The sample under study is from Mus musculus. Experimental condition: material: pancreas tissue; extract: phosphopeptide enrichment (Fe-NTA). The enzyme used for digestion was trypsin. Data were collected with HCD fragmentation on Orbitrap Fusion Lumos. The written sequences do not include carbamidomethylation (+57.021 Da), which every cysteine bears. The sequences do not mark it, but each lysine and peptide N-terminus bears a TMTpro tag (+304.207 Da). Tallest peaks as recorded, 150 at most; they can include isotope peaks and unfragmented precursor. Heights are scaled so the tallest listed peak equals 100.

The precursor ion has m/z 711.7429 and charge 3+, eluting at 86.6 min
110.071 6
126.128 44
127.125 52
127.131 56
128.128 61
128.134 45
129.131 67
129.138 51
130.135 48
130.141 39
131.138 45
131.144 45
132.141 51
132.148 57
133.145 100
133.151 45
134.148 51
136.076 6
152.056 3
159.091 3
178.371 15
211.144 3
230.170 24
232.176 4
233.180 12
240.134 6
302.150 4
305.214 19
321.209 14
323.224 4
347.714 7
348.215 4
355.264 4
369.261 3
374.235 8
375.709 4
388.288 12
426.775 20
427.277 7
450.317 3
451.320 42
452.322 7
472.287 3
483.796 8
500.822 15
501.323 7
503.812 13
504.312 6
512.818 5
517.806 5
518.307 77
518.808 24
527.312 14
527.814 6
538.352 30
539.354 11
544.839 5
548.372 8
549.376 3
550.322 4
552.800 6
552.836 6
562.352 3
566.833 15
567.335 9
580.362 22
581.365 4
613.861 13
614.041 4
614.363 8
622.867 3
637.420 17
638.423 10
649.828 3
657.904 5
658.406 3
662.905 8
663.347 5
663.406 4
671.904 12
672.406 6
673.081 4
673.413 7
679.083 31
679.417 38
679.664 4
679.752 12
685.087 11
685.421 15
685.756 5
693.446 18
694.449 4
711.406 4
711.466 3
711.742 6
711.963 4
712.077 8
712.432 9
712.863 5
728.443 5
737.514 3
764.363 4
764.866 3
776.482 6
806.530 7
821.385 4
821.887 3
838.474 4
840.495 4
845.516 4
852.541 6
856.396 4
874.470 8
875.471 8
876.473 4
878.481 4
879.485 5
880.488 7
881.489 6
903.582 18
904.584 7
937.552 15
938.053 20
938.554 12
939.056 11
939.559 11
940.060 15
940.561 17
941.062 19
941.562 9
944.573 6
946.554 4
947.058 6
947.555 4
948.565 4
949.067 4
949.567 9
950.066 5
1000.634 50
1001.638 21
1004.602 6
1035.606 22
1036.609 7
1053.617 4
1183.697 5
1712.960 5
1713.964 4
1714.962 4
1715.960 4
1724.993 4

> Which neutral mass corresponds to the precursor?
Multiplying (m/z − 1.00728) by 3 gives a neutral mass of 2132.207 Da.

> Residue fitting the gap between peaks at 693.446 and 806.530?
For a gap of 113.084, the match is leucine or isoleucine (L/I), with residue mass 113.084.

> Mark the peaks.
m/z 451.320: y1+
m/z 580.362: y2+
m/z 693.446: y3+
m/z 806.530: y4+
m/z 903.582: y5+
m/z 1000.634: y6+
m/z 500.822: y6++
m/z 737.514: b1+
m/z 369.261: b1++
m/z 852.541: b2+
m/z 426.775: b2++
m/z 483.796: b4++
m/z 562.352: y2-H2O+
m/z 1183.697: y9-H3PO4+
m/z 949.567: b4-NH3+
m/z 1035.606: b5-H3PO4+
m/z 518.307: b5-H3PO4++
m/z 566.833: b6-H3PO4++
m/z 671.904: b8-H3PO4++
m/z 728.443: b9-H3PO4++
m/z 679.083: parent-H3PO4+++
m/z 711.742: parent+++
m/z 211.144: PL internal
m/z 550.322: PPLLE internal
m/z 305.214: whole tag
m/z 126.128: tag reporter
m/z 127.125: tag reporter
m/z 127.131: tag reporter
m/z 128.128: tag reporter
m/z 128.134: tag reporter
m/z 129.131: tag reporter
m/z 129.138: tag reporter
m/z 130.135: tag reporter
m/z 130.141: tag reporter
m/z 131.138: tag reporter
m/z 131.144: tag reporter
m/z 132.141: tag reporter
m/z 132.148: tag reporter
m/z 133.145: tag reporter
m/z 133.151: tag reporter
m/z 134.148: tag reporter
m/z 427.277: b2++ isotope
m/z 452.322: y1+ isotope
m/z 501.323: y6++ isotope
m/z 518.808: b5-H3PO4++ isotope
m/z 567.335: b6-H3PO4++ isotope
m/z 581.365: y2+ isotope
m/z 672.406: b8-H3PO4++ isotope
m/z 679.417: parent-H3PO4+++ isotope
m/z 679.752: parent-H3PO4+++ 2nd isotope
m/z 694.449: y3+ isotope
m/z 712.077: parent+++ isotope
m/z 904.584: y5+ isotope
m/z 1001.638: y6+ isotope
m/z 1036.609: b5-H3PO4+ isotope

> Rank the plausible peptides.
KDGGS(ph)PPLLEK (confidence 99%)

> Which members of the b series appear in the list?
b1, b2 and b4.

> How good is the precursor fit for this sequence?
theoretical_mz=711.7427; error=+0.2 ppm.

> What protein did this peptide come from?
BCL-6 corepressor (Bcor, Q8CGN4), residues 419 to 429.

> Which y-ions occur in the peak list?
y1, y2, y3, y4, y5 and y6.